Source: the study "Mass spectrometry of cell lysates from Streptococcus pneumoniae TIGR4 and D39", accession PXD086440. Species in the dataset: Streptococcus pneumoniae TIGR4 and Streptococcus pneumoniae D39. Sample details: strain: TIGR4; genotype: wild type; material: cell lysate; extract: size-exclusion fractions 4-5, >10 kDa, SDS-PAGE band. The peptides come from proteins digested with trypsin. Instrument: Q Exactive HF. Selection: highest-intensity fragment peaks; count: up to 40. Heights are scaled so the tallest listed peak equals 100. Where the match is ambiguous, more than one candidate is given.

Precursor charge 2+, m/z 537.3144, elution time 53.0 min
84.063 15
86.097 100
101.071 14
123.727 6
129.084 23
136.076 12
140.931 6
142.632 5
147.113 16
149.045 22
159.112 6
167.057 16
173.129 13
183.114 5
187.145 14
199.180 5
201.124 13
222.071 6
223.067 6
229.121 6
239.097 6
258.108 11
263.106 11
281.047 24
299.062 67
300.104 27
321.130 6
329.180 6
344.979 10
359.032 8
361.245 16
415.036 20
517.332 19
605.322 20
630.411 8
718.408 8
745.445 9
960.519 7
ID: ISQDLGVTLK
Assignment confidence: confident, 99%
Mods: none; Elemental formula: C47H84N12O16; Mass error: +1.3 ppm; Share of listed intensity explained: 38%; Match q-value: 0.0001; Protein match: S1 RNA binding domain (SPD_0802, A0A0H2ZMZ1); Residues: 8-17; Species: Streptococcus pneumoniae; Residues whose order the peaks leave open: G6-V7, T8-L9
Assigned peaks:
84.063 15 ?
86.097 100 immonium L/I
101.071 14 immonium Q
123.727 6 ?
129.084 23 ?
136.076 12 ?
140.931 6 ?
142.632 5 ?
147.113 16 y1
149.045 22 ?
159.112 6 ?
167.057 16 ?
173.129 13 a2
183.114 5 b2-H2O
187.145 14 ?
199.180 5 ?
201.124 13 b2
222.071 6 ?
223.067 6 ?
229.121 6 ?
239.097 6 ?
258.108 11 ?
263.106 11 ?
281.047 24 ?
299.062 67 ?
300.104 27 ?
321.130 6 ?
329.180 6 b3
344.979 10 ?
359.032 8 ?
361.245 16 y3
415.036 20 ?
517.332 19 y5
605.322 20 ?
630.411 8 y6
718.408 8 ?
745.445 9 y7
960.519 7 y9